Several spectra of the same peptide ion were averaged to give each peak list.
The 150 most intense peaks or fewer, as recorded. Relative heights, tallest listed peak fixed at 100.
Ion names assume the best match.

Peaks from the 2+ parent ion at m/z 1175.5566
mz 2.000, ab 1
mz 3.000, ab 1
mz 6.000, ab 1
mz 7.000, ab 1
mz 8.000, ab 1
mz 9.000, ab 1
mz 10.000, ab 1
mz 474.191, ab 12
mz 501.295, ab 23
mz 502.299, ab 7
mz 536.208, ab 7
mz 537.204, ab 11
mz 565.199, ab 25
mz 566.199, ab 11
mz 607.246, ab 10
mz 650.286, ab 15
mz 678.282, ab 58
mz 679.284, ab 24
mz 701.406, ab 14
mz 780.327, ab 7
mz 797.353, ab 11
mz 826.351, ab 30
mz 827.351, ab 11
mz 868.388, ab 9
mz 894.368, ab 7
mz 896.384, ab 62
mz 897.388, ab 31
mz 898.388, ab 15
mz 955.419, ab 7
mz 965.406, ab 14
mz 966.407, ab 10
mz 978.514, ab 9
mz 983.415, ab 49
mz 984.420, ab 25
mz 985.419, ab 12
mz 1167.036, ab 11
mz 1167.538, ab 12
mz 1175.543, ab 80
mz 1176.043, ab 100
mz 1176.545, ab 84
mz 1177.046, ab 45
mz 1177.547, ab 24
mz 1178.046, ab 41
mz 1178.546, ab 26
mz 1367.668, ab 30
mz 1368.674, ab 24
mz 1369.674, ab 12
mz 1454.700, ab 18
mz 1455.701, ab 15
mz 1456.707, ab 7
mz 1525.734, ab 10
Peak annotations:
m/z 501.295: y5
m/z 502.299: y5 M+1
m/z 536.208: DC[+57.0215]FL internal
m/z 537.204: a5
m/z 565.199: b5
m/z 566.199: b5 M+1
m/z 650.286: a6
m/z 678.282: b6
m/z 679.284: b6 M+1
m/z 701.406: y7
m/z 868.388: a8
m/z 896.384: b8
m/z 897.388: b8 M+1
m/z 898.388: b8 M+2
m/z 955.419: a9
m/z 965.406: b9-H2O
m/z 966.407: b9-H2O M+1
m/z 978.514: y9
m/z 983.415: b9
m/z 984.420: b9 M+1
m/z 985.419: b9 M+2
m/z 1167.036: precursor-NH3++
m/z 1167.538: precursor-NH3++ M+1
m/z 1175.543: precursor++
m/z 1176.043: precursor++ M+1
m/z 1176.545: precursor++ M+2
m/z 1177.046: precursor++ M+3
m/z 1367.668: y12
m/z 1368.674: y12 M+1
m/z 1369.674: y12 M+2
m/z 1454.700: y13
m/z 1455.701: y13 M+1
m/z 1456.707: y13 M+2
m/z 1525.734: y14
Candidate: AADC[+57.0215]FLFASPEYNYSISGPLK - good, 90%
Theoretical neutral mass: 2349.0987 Da
Share of listed intensity explained: 83%
Cleavages seen: 8 of 20

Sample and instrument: Sample source (organism): Zea mays. MS/MS fragmentation: CID.